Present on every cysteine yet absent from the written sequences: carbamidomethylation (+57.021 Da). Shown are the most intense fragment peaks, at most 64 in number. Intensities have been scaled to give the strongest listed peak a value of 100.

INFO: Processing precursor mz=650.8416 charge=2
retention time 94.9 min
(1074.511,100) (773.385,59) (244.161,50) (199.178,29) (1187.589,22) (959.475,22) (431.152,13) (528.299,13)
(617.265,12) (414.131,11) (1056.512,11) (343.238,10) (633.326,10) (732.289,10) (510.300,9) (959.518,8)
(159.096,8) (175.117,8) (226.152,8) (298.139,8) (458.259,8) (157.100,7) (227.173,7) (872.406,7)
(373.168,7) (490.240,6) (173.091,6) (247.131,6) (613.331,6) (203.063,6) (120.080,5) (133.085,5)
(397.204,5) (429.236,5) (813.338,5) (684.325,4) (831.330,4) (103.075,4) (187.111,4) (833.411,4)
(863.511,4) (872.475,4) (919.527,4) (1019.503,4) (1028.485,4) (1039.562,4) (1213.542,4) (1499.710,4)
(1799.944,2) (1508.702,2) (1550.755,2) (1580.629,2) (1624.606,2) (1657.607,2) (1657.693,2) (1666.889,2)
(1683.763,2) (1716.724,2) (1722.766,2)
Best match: LLDSVWEDVPK (confidence 0.99)
PTMs: none
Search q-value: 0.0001
Residues whose order the peaks leave open: W6-E7, P10-K11
Fragment ions: a2 (199.178), int. DS (203.063), y2-18 (226.152), b2 (227.173), y2 (244.161), y3 (343.238), b4 (429.236), int. WED (431.152), y4 (458.259), b5-18 (510.300), b5 (528.299), y6 (773.385), y8 (959.475), y9-18 (1056.512), y9 (1074.511), y10 (1187.589)

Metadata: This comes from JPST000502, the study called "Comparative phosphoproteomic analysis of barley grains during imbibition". Sample conditions: organism: Hordeum vulgare; strain: Golden Promise; material: embryo; extract: phosphopeptide enrichment (HAMMOC, titania). Enzyme used for proteolysis: trypsin. The instrument was TripleTOF 5600.